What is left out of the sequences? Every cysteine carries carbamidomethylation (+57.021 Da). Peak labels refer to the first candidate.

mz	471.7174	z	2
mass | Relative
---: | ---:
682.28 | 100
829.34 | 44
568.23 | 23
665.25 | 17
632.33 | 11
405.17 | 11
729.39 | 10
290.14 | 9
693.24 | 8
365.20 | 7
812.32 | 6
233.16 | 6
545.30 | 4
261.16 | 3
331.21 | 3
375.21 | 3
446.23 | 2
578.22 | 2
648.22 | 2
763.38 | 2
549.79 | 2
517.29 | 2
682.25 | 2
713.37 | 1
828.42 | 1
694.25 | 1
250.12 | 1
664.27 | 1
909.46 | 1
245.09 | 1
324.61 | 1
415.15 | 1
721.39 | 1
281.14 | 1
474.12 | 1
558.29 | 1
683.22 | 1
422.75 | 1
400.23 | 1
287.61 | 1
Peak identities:
290.14 y2 +DR
405.17 y3 +D
568.23 y4 +Y
682.28 y5 +N
829.34 y6 +F
261.16 b2 +LF
375.21 b3 +N
664.27 y5-H2O
665.25 y5-NH3
812.32 y6-NH3
233.16 a2
Top hit: LFNYDDR
Certainty: secure
Other possibilities: nothing close
Modified residues: none
Theoretical neutral mass: 941.4243 Da
Bonds covered: 5 of 6
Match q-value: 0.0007
Protein: Actin-related protein 2/3 complex subunit 1A (ARPC1A, Q92747)
Observed mass: 941.420 Da
Order not shown by the fragments: D6-R7

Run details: Organism(s): Homo sapiens. Experimental condition: strain: NCI-H295R; treatment: control IgG pull-down; extract: immunoprecipitation. The digesting enzyme was trypsin. Instrument | Bruker Daltonics timsTOF series.